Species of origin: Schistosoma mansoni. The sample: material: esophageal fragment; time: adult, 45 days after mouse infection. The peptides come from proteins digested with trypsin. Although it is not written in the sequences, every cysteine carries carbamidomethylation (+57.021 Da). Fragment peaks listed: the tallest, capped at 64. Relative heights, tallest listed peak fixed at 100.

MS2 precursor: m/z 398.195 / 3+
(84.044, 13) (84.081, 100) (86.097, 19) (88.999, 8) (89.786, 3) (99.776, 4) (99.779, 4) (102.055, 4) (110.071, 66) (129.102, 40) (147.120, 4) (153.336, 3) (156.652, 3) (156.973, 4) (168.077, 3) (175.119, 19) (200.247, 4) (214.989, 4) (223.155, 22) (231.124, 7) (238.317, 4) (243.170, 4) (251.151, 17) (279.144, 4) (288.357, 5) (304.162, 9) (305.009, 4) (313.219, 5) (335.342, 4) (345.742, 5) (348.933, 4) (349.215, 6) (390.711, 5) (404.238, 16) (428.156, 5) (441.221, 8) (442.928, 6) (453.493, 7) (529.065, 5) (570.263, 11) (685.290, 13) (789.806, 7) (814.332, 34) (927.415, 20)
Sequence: KHLEDEHER (high)
Modified residues: none
Calculated mass: 1191.5632 Da
Explained intensity: 58%
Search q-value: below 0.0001
Protein match: ATP synthase F1 subunit epsilon (G4VN13)
Location: 85-93
Observed mass: 1191.563 Da
Stretches of unproven order: K1-H2
Ion assignments:
m/z 175.119: y1
m/z 304.162: y2
m/z 441.221: y3
m/z 570.263: y4
m/z 685.290: y5
m/z 814.332: y6
m/z 927.415: y7
m/z 84.044: immonium E-H2O
m/z 84.081: immonium K-NH3
m/z 86.097: immonium L/I
m/z 102.055: immonium E
m/z 110.071: immonium H